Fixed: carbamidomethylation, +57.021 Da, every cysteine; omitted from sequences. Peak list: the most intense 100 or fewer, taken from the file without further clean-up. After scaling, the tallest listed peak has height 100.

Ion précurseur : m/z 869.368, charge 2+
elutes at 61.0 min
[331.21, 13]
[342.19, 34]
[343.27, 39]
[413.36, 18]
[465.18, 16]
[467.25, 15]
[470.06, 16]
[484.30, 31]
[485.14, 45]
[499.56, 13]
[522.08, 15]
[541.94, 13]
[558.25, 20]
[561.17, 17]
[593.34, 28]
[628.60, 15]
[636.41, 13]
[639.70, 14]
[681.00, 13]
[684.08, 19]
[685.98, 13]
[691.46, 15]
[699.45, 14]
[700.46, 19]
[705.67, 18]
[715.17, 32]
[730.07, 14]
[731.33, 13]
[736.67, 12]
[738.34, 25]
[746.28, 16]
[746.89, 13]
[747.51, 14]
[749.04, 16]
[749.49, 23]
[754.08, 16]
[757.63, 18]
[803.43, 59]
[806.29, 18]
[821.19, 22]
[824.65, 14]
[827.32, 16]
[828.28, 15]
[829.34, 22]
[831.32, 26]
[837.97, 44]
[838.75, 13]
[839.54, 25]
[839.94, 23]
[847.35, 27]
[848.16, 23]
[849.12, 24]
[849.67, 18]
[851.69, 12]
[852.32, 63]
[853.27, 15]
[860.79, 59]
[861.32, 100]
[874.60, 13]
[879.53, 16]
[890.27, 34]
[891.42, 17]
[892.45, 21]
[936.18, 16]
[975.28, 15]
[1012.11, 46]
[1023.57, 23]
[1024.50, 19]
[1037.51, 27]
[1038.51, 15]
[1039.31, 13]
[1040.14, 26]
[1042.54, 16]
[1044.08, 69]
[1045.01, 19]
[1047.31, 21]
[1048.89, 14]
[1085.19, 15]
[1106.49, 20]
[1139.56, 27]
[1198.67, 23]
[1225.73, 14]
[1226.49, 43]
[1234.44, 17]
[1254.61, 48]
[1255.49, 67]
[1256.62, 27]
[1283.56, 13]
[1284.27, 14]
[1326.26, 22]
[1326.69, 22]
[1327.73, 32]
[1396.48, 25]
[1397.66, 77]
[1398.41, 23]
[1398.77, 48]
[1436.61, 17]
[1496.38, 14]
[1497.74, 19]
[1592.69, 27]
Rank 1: NQVAAGCFSGTM[Oxidation]M[Oxidation]GFK 90%
Modifications: oxidation on M12 and oxidation on M13
Formula: C72H112N20O24S3
Theoretical neutral mass: 1736.7320 Da
Bonds covered: 7 of 15
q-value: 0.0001
From protein: NADH dehydrogenase [ubiquinone] 1 alpha subcomplex subunit 11 (AB1Y20_023729, A0AB34JEA1)
Protein's organism: Prymnesium parvum
Observed mass: 1736.721 Da
Fragment assignments:
746.28 y6
803.43 y7
890.27 y8
1037.51 y9
1254.61 y11
1396.48 y13
342.19 b3
413.36 b4
484.30 b5
467.25 b5-NH3
860.79 precursor-H2O++
861.32 precursor-NH3++
891.42 y8 isotope
1038.51 y9 isotope

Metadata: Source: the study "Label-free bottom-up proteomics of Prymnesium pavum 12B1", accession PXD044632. Species: Prymnesium parvum. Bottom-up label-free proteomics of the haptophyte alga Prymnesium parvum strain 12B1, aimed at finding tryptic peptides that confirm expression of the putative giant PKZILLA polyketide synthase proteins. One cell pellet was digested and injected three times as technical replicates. Experimental condition: strain: 12B1; material: lyophilized cell pellet; extract: tryptic peptides (urea/SDS lysate). Protease used: trypsin. The instrument was Orbitrap Fusion, and the fragmentation method was CID. Expect fragment mass errors of up to 0.5 m/z.